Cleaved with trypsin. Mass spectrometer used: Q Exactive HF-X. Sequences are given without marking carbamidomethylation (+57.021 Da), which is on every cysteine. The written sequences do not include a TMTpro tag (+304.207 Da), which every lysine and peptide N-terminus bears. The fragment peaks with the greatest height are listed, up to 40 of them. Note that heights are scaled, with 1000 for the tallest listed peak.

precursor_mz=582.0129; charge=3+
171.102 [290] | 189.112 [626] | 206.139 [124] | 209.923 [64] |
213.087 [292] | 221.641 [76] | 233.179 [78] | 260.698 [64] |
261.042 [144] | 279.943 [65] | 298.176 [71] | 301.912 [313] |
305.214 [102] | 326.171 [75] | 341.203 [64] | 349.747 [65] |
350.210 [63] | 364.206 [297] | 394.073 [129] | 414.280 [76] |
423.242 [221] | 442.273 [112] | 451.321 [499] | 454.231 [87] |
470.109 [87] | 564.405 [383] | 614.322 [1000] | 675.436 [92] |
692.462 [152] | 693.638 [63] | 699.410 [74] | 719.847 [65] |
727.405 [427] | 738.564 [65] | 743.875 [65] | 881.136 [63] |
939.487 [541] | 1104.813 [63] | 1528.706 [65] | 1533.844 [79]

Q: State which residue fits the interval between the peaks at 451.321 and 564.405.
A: Taking the difference yields 113.084, in agreement with leucine or isoleucine (L/I), residue mass 113.084.

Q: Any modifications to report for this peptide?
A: No, there is none to report.

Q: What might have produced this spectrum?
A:
1) HGDLPDIQIK, firm

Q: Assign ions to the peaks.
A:
b3	614.322
b6	939.487
y1	451.321
b4	727.405
y2	564.405
b4++	364.206
PD internal	213.087
y3	692.462
b1	442.273
cleaved tag	305.214
y3-NH3	675.436
PDIQ internal	454.231
a1	414.280
b1++	221.641
DLP internal	326.171
a4	699.410

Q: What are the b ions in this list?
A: b1, b3, b4 and b6.

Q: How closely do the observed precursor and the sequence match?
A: The calculated value is m/z 582.0131, and the resulting error is -0.4 ppm.

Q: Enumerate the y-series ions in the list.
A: y1, y2 and y3.